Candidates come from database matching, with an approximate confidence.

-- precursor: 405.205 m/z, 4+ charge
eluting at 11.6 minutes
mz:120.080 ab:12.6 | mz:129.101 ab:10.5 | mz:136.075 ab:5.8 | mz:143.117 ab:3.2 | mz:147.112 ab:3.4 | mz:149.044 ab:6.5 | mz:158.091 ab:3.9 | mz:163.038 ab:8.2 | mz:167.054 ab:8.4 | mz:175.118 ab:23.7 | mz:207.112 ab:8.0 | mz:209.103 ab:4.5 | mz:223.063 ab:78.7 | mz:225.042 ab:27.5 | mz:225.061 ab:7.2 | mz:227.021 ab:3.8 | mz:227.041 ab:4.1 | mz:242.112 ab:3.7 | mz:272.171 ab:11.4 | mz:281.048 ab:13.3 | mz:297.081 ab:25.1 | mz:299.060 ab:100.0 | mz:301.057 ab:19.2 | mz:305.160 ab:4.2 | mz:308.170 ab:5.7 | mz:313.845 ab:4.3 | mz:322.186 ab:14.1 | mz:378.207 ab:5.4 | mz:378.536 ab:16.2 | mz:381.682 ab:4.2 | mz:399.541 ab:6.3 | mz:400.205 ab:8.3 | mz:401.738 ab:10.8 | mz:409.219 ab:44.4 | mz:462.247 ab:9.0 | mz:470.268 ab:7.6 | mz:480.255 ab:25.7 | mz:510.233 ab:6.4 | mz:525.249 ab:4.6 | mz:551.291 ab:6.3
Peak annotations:
- 175.118: y1
- 322.186: y2
- 409.219: y3
- 480.255: y4
- 551.291: y5
- 308.170: b3
- 510.233: b5
- 158.091: y1-NH3
- 305.160: y2-NH3
- 462.247: y4-H2O
- 525.249: b11-H2O++
- 143.117: a2
- 242.112: int. PGS
- 120.080: imm. F
Top candidate: VAHSDKPGSTSAASFR (prob. 90%)
Mods: none
Molecular formula: C68H108N22O24
Calculated monoisotopic mass: 1616.7907 Da
Backbone bonds with an ion: 7 of 15
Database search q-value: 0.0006
From protein: VAMP associated protein A (VAPA, A0A8C0QN06)
Protein's organism: Canis lupus

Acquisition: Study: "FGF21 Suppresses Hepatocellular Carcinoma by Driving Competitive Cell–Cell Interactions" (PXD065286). Species of origin: Canis lupus familiaris. For digestion, trypsin was used. Acquisition instrument: Q Exactive.